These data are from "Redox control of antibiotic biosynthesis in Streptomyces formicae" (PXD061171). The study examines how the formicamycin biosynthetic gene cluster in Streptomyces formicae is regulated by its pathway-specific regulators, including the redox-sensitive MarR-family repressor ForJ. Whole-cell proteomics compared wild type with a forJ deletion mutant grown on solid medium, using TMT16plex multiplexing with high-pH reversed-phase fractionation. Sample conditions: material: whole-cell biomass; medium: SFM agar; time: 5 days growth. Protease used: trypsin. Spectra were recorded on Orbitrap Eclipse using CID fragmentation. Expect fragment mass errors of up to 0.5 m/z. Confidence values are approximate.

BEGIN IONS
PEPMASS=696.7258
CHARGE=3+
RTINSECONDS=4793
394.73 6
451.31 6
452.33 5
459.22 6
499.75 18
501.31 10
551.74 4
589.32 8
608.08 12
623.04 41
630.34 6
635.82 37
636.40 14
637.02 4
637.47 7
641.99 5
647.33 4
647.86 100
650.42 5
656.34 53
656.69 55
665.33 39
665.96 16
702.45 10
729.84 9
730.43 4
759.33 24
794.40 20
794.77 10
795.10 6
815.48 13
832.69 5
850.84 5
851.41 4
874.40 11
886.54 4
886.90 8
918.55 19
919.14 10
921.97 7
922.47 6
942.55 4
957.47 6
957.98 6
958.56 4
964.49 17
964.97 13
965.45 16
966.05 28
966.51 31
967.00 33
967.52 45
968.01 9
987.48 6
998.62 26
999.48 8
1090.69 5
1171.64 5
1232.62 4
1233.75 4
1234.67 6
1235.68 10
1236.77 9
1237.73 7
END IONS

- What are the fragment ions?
  m/z 394.73: b4(2+)
m/z 459.22: b5(2+)
m/z 501.31: y5
m/z 608.08: b8(2+)
m/z 630.34: y6
m/z 656.34: b9-18(2+) or b3-17
m/z 665.33: b9(2+)
m/z 729.84: b10(2+)
m/z 759.33: y7
m/z 794.40: b11(2+)
m/z 874.40: y8
m/z 886.54: b13(2+)
m/z 921.97: b14(2+)
m/z 957.47: b15(2+)
m/z 987.48: y9
m/z 1171.64: y11

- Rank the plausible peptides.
  [+304.2071]-LVRDEALIDEEIAAAR (0.99)

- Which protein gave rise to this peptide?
  Biotin-dependent 3-methylcrotonyl-coenzyme A carboxylase alpha1 subunit (KY5_2917, A0A291Q8X4), residues 170 to 185.

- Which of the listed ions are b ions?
  b4, b5, b8, b9, b10, b11, b13, b14 and b15.